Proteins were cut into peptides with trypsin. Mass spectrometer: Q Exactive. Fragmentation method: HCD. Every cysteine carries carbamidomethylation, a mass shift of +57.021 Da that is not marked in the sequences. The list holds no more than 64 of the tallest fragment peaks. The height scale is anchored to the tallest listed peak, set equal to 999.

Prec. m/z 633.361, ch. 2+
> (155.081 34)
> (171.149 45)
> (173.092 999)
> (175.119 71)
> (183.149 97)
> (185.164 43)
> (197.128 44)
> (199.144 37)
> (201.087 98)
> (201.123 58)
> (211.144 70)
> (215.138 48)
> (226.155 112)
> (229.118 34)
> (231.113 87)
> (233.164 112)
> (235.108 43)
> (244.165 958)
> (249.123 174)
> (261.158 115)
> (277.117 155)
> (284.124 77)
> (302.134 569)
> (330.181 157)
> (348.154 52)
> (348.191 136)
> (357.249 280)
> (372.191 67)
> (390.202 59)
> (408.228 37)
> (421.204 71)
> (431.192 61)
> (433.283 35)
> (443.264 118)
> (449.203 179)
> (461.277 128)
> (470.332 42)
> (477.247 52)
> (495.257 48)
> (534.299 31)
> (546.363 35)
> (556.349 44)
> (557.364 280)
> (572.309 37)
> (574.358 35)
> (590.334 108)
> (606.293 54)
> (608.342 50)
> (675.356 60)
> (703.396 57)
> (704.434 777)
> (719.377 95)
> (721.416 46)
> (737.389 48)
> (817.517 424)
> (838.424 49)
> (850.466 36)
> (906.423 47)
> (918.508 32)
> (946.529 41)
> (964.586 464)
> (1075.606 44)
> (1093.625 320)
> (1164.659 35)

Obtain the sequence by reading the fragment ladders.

The precursor appears at m/z 633.361 with charge 2+; its neutral mass is 1264.707 Da.

y series, read from the C-terminus, starting from water plus a proton (19.018):
y2 244.165: +225.147 = a gap that fits K + P (order open)
y3 357.249: +113.084 = L/I
y4 470.332: +113.083 = L/I
y5 557.364: +87.032 = S
y6 704.434: +147.070 = F
y7 817.517: +113.083 = L/I
y8 964.586: +147.069 = F
y9 1093.625: +129.039 = E
y10 1164.659: +71.034 = A
From the last y ion up to MH+: 101.06 = T

b series read N-terminus first; origin at a proton (1.007):
b2 173.092: +172.085 = a gap that fits A + T (order open)
b3 302.134: +129.042 = E
b4 449.203: +147.069 = F

Sequence with mass gaps: TAEFLFSLL<225.147>. Read L as L or I.

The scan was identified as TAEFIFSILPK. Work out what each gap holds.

PK weighs 225.148, for the gap of 225.147.
The peptide's calculated mass is 1264.707 Da.

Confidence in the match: very strong, 99%
Fragment matches:
b(2): 173.092
y(2): 244.165
y(6): 704.434
b(3): 302.134
y(8): 964.586
y(7): 817.517
y(9): 1093.625
y(3): 357.249
y(5): 557.364
b(4): 449.203
internal EF-28: 249.123
internal IFS-18: 330.181
internal EF: 277.117
internal IFS: 348.191
internal IFSI: 461.277
internal FI: 261.158
y(2)-18: 226.155
internal FI-28: 233.164
internal AE: 201.087
internal LP-28: 183.149
b(3)-18: 284.124
a(4): 421.204
internal LP: 211.144
internal EFI-18: 372.191
b(4)-18: 431.192
internal EFI: 390.202
internal SI: 201.123
internal AEF: 348.154
internal FIFS: 495.257
internal FS: 235.108
y(4): 470.332
internal FIF: 408.228
y(10): 1164.659
b(2)-18: 155.081